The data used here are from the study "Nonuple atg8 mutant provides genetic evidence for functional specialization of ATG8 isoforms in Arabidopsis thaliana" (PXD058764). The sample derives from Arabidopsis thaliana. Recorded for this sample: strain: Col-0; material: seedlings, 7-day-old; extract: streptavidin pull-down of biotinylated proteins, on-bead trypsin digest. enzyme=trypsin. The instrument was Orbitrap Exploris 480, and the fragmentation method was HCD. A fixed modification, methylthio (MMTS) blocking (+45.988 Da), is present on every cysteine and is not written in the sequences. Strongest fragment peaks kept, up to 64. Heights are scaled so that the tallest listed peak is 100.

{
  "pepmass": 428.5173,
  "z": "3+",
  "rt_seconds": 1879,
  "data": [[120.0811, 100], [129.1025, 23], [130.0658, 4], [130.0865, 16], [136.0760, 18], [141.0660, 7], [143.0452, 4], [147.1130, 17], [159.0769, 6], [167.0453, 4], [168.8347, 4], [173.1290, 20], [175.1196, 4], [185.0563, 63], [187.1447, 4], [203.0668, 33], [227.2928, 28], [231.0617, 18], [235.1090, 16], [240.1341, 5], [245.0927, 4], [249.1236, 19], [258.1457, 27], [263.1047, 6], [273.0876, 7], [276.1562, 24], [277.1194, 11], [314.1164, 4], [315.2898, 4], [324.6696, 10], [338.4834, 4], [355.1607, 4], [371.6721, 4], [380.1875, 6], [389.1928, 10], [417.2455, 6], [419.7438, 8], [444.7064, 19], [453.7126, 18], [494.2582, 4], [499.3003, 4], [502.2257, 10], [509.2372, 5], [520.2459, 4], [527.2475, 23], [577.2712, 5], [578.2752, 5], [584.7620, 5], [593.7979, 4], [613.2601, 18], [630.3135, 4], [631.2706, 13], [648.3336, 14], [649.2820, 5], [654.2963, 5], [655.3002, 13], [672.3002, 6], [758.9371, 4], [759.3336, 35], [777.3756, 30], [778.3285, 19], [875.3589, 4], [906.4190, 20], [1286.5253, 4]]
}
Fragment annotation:
147.1130: y1
276.1562: y2
648.3336: y5
324.6696: y5(2+)
777.3756: y6
389.1928: y6(2+)
906.4190: y7
453.7126: y7(2+)
527.2475: y8(2+)
584.7620: y9(2+)
231.0617: b2
129.1025: y1-H2O
130.0865: y1-NH3
258.1457: y2-H2O
380.1875: y6-H2O(2+)
444.7064: y7-H2O(2+)
875.3589: b7-H2O
203.0668: a2
235.1090: internal DF-CO
249.1236: internal FE-CO
263.1047: internal DF
277.1194: internal FE
502.2257: internal ETRD
120.0811: Imm-F
Match: DDFEETRDEK - 0.99
Calculated monoisotopic mass: 1282.5313 Da
Backbone bonds with an ion: 7 of 9
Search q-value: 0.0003
Stretches of unproven order: T6-D8